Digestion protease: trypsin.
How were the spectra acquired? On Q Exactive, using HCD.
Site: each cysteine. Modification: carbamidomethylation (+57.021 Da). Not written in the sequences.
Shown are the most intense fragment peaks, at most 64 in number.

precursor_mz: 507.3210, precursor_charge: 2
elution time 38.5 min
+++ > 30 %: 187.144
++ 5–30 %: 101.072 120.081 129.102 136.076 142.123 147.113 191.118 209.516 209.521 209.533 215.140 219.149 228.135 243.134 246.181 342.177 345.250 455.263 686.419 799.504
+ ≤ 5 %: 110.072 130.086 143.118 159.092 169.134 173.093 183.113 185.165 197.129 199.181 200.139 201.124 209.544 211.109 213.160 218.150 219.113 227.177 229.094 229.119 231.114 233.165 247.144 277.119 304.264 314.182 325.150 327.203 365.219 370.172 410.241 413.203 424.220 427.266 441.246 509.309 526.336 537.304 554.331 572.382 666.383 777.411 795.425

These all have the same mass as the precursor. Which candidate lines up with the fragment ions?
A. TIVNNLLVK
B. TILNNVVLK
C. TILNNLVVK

C, peptide TILNNLVVK. b and y ions that find a matching peak: 4 for A, 5 for B and 7 for C.

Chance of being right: 99%
Explained peaks: 147.113 -> y1+; 246.181 -> y2+; 345.250 -> y3+; 572.382 -> y5+; 686.419 -> y6+; 799.504 -> y7+; 215.140 -> b2+; 129.102 -> y1-H2O+; 130.086 -> y1-NH3+; 197.129 -> b2-H2O+; 187.144 -> a2+; 327.203 -> int(NLV); 342.177 -> int(LNN); 441.246 -> int(NNLV); 455.263 -> int(ILNN)